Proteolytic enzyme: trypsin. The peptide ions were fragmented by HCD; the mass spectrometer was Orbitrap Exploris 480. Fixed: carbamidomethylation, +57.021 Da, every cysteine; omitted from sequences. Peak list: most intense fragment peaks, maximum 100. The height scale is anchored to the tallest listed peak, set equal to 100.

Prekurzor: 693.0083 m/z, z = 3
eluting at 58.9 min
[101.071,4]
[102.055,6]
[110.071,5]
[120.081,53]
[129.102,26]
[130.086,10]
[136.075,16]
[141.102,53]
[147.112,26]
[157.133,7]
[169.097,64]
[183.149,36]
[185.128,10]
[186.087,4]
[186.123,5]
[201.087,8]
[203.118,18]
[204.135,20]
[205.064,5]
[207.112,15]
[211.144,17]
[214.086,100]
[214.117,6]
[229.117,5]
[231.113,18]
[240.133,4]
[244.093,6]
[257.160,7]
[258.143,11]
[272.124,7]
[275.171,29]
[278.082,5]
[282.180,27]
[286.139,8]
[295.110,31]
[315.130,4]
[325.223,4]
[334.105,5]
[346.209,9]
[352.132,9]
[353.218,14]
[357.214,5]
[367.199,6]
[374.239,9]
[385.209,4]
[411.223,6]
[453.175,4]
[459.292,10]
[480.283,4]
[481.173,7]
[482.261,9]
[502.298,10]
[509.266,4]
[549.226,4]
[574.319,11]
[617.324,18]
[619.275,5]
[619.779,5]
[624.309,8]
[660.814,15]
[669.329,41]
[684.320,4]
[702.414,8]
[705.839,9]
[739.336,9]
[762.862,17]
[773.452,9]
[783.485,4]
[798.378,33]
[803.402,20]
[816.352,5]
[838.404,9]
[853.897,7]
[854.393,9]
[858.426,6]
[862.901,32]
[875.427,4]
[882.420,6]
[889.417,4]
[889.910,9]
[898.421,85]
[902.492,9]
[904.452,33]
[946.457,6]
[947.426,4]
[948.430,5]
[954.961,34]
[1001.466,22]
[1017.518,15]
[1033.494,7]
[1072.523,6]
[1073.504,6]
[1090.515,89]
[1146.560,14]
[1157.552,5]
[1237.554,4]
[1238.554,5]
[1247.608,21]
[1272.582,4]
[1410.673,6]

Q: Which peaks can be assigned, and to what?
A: 147.112 = y1 | 204.135 = y2 | 275.171 = y3 | 346.209 = y4 | 459.292 = y5 | 574.319 = y6 | 702.414 = y7 | 773.452 = y8 | 902.492 = y9 | 1017.518 = y10 | 509.266 = y10 2+ | 1146.560 = y11 | 1247.608 = y12 | 624.309 = y12 2+ | 1410.673 = y13 | 705.839 = y13 2+ | 762.862 = y14 2+ | 798.378 = y15 2+ | 862.901 = y16 2+ | 898.421 = y17 2+ | 954.961 = y18 2+ | 669.329 = y19 3+ | 169.097 = b2 | 282.180 = b3 | 353.218 = b4 | 482.261 = b5 | 129.102 = y1-H2O | 130.086 = y1-NH3 | 186.123 = y2-H2O | 257.160 = y3-H2O | 258.143 = y3-NH3 | 853.897 = y16-H2O 2+ | 854.393 = y16-NH3 2+ | 889.417 = y17-H2O 2+ | 889.910 = y17-NH3 2+ | 946.457 = y18-NH3 2+ | 141.102 = a2 | 325.223 = a4 | 157.133 = internal IA-CO | 183.149 = internal PI-CO | 185.128 = internal IA | 186.087 = internal AN | 201.087 = internal AE | 211.144 = internal PI | 229.117 = internal DL | 272.124 = internal AEA | 315.130 = internal EAN | 357.214 = internal KDL | 385.209 = internal IAEA | 411.223 = internal PIAE | 102.055 = imm E | 136.075 = imm Y

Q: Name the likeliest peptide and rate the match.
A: APIAEANYTEDEAKDLAAGK, probability 99%
Likely interfering peptide: FM[Oxidation]GETWDQVQK, charge 2, m/z 692.81; its peaks: 295.110 = b2 | 352.132 = b3 | 374.239 = y3 | 481.173 = b4 | 502.298 = y4 | 617.324 = y5 | 803.402 = y6 | 904.452 = y7 | 1033.494 = y8 | 1090.515 = y9 | 1237.554 = y10